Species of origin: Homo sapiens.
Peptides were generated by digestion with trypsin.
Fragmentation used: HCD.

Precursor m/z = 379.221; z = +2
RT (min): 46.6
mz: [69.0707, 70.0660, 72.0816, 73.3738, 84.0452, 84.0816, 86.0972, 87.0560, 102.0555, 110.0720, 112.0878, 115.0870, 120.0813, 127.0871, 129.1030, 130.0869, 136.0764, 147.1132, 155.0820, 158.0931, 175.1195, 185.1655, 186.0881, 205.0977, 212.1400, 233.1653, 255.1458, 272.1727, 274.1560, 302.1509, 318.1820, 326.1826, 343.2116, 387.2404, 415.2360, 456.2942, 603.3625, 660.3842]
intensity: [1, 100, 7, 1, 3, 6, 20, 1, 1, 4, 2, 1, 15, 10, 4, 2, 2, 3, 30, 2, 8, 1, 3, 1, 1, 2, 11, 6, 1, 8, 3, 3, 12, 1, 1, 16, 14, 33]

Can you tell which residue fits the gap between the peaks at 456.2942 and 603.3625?
For a gap of 147.0683, the match is phenylalanine (F), with residue mass 147.0684.

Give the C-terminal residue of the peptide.
Arginine [R].

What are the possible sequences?
PGFLAPR (0.99)

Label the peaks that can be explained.
70.0660 [immonium P]; 86.0972 [immonium L/I]; 112.0878 [immonium R-NH3]; 120.0813 [immonium F]; 127.0871 [a2]; 155.0820 [b2]; 158.0931 [y1-NH3]; 175.1195 [y1]; 205.0977 [internal GF]; 255.1458 [y2-NH3]; 272.1727 [y2]; 274.1560 [a3]; 302.1509 [b3]; 318.1820 [internal GFL]; 326.1826 [y3-NH3]; 343.2116 [y3]; 387.2404 [a4]; 415.2360 [b4]; 456.2942 [y4]; 603.3625 [y5]; 660.3842 [y6]